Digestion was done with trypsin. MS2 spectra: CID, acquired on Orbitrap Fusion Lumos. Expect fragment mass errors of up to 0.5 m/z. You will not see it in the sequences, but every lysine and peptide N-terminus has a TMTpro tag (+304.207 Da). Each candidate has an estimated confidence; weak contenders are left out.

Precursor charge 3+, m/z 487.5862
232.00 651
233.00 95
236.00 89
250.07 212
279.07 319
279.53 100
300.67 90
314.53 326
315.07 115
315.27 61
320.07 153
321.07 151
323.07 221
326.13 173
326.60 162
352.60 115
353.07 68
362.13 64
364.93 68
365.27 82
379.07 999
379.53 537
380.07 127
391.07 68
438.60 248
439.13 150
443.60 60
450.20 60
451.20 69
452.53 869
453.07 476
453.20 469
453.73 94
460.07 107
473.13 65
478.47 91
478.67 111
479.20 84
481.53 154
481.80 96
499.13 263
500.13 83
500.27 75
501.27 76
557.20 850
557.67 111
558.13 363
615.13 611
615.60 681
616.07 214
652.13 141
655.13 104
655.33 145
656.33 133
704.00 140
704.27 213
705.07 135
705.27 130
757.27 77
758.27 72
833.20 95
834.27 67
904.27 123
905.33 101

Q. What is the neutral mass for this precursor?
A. The expression (m/z − 1.00728) × 3 evaluates to 1459.737 Da.

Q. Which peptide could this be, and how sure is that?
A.
1) GHEEFPLDGR (99%)

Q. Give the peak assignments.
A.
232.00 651 y2+
233.00 95 unassigned
236.00 89 unassigned
250.07 212 b2++
279.07 319 y5++
279.53 100 unassigned
300.67 90 unassigned
314.53 326 b3++
315.07 115 unassigned
315.27 61 unassigned
320.07 153 unassigned
321.07 151 unassigned
323.07 221 unassigned
326.13 173 unassigned
326.60 162 unassigned
352.60 115 y6++
353.07 68 unassigned
362.13 64 b1+
364.93 68 unassigned
365.27 82 unassigned
379.07 999 b4++
379.53 537 unassigned
380.07 127 unassigned
391.07 68 unassigned
438.60 248 unassigned
439.13 150 unassigned
443.60 60 b5-H2O++
450.20 60 unassigned
451.20 69 unassigned
452.53 869 b5++
453.07 476 unassigned
453.20 469 unassigned
453.73 94 unassigned
460.07 107 y4+
473.13 65 unassigned
478.47 91 unassigned
478.67 111 unassigned
479.20 84 unassigned
481.53 154 unassigned
481.80 96 unassigned
499.13 263 b2+
500.13 83 b2+ 13C
500.27 75 unassigned
501.27 76 unassigned
557.20 850 y5+
557.67 111 b7++
558.13 363 unassigned
615.13 611 unassigned
615.60 681 b8++
616.07 214 unassigned
652.13 141 unassigned
655.13 104 unassigned
655.33 145 unassigned
656.33 133 unassigned
704.00 140 unassigned
704.27 213 y6+
705.07 135 unassigned
705.27 130 unassigned
757.27 77 b4+
758.27 72 unassigned
833.20 95 y7+
834.27 67 unassigned
904.27 123 b5+
905.33 101 unassigned

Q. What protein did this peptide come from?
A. YLP motif-containing protein 1 (YLPM1, P49750), residues 1200 to 1209.

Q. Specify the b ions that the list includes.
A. b1, b2, b3, b4, b5, b7 and b8.

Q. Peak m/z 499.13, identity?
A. m/z 499.13 is labelled b2+, which refers to the first 2 residues (GH), charge 1+.